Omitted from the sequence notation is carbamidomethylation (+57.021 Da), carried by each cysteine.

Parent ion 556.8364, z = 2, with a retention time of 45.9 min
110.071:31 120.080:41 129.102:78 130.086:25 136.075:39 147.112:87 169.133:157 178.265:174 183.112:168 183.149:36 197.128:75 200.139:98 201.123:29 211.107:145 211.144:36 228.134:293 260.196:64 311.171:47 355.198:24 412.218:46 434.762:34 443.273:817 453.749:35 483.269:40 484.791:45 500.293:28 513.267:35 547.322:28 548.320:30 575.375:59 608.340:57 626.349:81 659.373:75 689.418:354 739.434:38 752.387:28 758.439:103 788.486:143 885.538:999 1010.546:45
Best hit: LNPVNTTLLK
ID confidence: 99%
Modified residues: none | Calculated mass: 1111.6601 Da | Mass error: -1.7 ppm | Explained intensity: 77% | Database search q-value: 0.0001 | Protein match: NDRG family member 3 (NDRG3, A0A2I3M8Q0) | Protein positions: 313-322 | Precursor neutral mass: 1111.658 Da | Order not fixed by the main ion series: T6-L8
Fragment annotation: y1-H2O (129.10), y1-NH3 (130.09), y1 (147.11), internal PV-CO (169.13), internal PV (197.13), a2 (200.14), b2-NH3 (211.11), b2 (228.13), y2 (260.20), internal NPV (311.17), internal PVNT (412.22), y8-NH3²⁺ (434.76), y8²⁺ (443.27), y9²⁺ (500.29), internal PVNTT (513.27), parent-NH3²⁺ (548.32), y5 (575.38), internal PVNTTL (626.35), y6 (689.42), y7 (788.49), y8 (885.54)

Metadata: Recorded for this sample: organism: Papio (baboon). Proteins were cut into peptides with trypsin. Spectra were recorded on Orbitrap Fusion Lumos using HCD fragmentation.